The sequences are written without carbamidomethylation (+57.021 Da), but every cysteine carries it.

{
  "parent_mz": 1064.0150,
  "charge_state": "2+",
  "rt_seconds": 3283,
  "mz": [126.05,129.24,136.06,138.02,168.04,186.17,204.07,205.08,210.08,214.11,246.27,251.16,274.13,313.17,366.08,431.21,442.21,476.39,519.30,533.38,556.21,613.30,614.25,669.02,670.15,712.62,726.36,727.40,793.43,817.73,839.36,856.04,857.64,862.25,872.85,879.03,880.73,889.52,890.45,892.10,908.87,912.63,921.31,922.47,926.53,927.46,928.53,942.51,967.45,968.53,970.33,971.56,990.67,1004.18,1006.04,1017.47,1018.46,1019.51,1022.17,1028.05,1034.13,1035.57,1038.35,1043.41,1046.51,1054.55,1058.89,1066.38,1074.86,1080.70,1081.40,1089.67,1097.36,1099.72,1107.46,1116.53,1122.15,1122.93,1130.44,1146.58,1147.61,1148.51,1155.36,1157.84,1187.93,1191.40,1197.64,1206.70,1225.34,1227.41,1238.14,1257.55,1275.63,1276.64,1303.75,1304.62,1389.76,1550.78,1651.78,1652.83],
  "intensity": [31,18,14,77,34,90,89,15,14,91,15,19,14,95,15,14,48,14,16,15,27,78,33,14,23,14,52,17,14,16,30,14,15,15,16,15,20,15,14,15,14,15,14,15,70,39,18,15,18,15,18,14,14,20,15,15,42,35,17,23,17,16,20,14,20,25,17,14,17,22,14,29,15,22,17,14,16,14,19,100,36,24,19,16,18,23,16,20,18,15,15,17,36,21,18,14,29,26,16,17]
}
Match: NVVYTCN(+0.98)EGYSLIGNPVAR, 90%
Mods: deamidation on N7; Elemental formula: C92H143N25O31S; Monoisotopic mass: 2126.0103 Da; Explained intensity: 39%; Source protein: Complement component C7 (C7, P10643); Taxon: Homo sapiens; Observed mass: 2126.015 Da; Order not shown by the fragments: N1-V2, C6-N7, P16-R19
Identified fragments: [(136.06, "immonium Y"), (186.17, "a(2)"), (214.11, "b(2)"), (313.17, "b(3)"), (442.21, "y(4)"), (556.21, "y(5)"), (613.30, "y(6)"), (614.25, "y(6) isotope"), (726.36, "y(7)"), (727.40, "y(7) isotope"), (839.36, "y(8)"), (926.53, "y(9)"), (927.46, "y(9) isotope"), (1038.35, "b(9)"), (1089.67, "y(10)"), (1146.58, "y(11)"), (1147.61, "y(11) isotope"), (1275.63, "y(12)"), (1276.64, "y(12) isotope"), (1550.78, "y(14)"), (1651.78, "y(15)"), (1652.83, "y(15) isotope")]

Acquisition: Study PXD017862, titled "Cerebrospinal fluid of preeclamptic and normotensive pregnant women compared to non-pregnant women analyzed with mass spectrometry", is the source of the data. Source species: Homo sapiens. Sample conditions: material: cerebrospinal fluid. The digestion used trypsin. For these measurements the instrument was Orbitrap Fusion Lumos and fragmentation was done by HCD. Fragments were measured at unit resolution, so match them within 0.5 m/z.